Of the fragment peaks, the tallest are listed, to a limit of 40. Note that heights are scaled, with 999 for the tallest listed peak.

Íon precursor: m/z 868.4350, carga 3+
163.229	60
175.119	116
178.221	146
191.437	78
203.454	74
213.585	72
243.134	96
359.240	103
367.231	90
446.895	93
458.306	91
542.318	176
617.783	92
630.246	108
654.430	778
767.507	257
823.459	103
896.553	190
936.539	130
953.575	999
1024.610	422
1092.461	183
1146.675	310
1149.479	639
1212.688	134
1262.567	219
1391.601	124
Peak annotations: 175.119: y1 +R, 359.240: y3 +AI, 458.306: y4 +V, 654.430: y6 +PV, 767.507: y7 +I, 896.553: y8 +E, 953.575: y9 +G, 1024.610: y10 +A, 1212.688: y12 +ST, 630.246: b5, 1092.461: b9, 1149.479: b10 +G, 1262.567: b11 +L, 1391.601: b12 +E, 936.539: y9-NH3, 243.134: internal EL, 367.231: internal PVVA
Putative peptide: TFS(fo)HELSDFGLESTAGEIPVVAIR 45%; or T(fo)FSHELSDFGLESTAGEIPVVAIR 20%; or (fo)-TFSHELSDFGLESTAGEIPVVAIR 15%
Positional isomers that this scan does not fully resolve.
Measured neutral mass: 2602.283 Da

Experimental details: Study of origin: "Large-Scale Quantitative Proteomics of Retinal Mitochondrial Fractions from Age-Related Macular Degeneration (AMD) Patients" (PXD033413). Sampled organism(s): Homo sapiens. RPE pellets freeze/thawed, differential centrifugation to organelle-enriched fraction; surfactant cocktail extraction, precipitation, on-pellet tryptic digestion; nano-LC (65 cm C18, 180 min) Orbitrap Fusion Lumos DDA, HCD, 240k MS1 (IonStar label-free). Sample conditions: material: retinal pigment epithelium, organelle-enriched fraction; clinical group: no AMD (Minnesota Grading System stage 1). Proteins were cut into peptides with trypsin. What were the spectra measured on? Orbitrap Fusion Lumos.